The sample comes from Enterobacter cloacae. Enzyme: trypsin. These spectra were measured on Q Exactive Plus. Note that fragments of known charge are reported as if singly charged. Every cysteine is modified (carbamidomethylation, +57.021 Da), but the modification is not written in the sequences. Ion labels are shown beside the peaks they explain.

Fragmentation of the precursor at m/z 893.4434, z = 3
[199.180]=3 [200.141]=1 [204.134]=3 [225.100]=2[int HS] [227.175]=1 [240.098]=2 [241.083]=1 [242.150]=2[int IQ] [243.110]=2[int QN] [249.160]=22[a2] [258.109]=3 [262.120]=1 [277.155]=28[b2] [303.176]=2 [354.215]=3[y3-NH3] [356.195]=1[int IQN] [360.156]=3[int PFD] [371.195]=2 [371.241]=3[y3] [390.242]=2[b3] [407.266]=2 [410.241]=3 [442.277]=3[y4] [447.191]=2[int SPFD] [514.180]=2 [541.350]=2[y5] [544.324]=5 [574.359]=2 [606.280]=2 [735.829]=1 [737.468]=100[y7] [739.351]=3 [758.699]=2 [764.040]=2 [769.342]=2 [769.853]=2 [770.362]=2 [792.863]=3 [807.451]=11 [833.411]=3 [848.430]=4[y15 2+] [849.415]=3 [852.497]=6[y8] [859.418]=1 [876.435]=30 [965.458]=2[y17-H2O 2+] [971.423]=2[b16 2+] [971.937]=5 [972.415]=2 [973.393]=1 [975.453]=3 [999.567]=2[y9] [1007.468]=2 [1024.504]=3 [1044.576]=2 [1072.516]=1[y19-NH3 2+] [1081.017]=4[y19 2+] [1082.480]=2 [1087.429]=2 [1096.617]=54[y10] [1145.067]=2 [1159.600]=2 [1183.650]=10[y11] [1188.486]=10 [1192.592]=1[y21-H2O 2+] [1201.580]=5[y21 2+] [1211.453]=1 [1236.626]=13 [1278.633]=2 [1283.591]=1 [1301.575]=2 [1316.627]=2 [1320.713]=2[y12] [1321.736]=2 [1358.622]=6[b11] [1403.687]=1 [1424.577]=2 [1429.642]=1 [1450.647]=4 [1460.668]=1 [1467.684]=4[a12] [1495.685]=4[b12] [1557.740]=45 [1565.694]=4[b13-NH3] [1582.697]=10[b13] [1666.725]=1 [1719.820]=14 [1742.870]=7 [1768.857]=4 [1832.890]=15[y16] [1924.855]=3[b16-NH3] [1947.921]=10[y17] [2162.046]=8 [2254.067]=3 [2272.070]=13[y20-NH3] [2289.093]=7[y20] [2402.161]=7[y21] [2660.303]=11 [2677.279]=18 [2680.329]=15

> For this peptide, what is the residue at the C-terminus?
Arginine (R).

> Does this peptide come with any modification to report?
No modification to report.

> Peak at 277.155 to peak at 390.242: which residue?
A residue mass of 113.084, that of leucine or isoleucine (L/I), matches the observed gap of 113.087.

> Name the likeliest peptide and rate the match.
IYIQNVDHCNTHSPFDPVVAPVR
Confidence in the match: very strong, 99%
Runners-up: none found

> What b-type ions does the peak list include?
b2, b3, b11, b12, b13 and b16.

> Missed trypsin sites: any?
There are none.

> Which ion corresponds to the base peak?
mz=737.468; ion=y7; description=the last 7 residues (PVVAPVR), charge 1+

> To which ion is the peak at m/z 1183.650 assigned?
The peak at m/z 1183.650 belongs to y11, i.e. the last 11 residues (SPFDPVVAPVR), charge 1+.